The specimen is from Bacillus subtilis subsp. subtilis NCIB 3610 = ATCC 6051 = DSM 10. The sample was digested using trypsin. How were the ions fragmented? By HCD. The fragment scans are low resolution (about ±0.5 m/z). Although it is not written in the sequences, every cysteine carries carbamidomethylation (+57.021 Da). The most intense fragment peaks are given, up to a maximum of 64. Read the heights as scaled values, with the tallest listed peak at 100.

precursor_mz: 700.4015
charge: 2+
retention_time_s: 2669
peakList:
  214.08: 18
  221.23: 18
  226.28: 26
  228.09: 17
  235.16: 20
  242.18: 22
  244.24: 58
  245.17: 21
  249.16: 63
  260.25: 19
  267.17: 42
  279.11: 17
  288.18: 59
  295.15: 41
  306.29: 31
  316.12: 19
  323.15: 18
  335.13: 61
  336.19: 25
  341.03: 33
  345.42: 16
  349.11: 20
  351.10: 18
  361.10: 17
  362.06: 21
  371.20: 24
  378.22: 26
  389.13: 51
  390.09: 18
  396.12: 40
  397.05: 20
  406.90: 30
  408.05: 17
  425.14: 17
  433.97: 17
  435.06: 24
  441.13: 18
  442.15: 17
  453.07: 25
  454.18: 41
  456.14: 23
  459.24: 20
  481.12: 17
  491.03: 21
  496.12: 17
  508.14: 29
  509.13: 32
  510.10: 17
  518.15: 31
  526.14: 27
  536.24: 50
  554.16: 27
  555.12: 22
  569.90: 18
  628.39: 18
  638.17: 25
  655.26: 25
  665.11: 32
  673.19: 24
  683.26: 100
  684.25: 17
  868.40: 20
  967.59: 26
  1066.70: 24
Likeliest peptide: NGYVVAQTLPLPK, fairly confident, 90%
Mods: none; Error: +1.0 ppm; Explained intensity: 9%; Bond coverage: 3 of 12; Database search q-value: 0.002; Source protein: Spore germination protein GerM (gerM, P39072); Protein positions: 87-99; Observed mass: 1398.788 Da
Fragment matches:
m/z 244.24: y2
m/z 335.13: b3
m/z 454.18: y4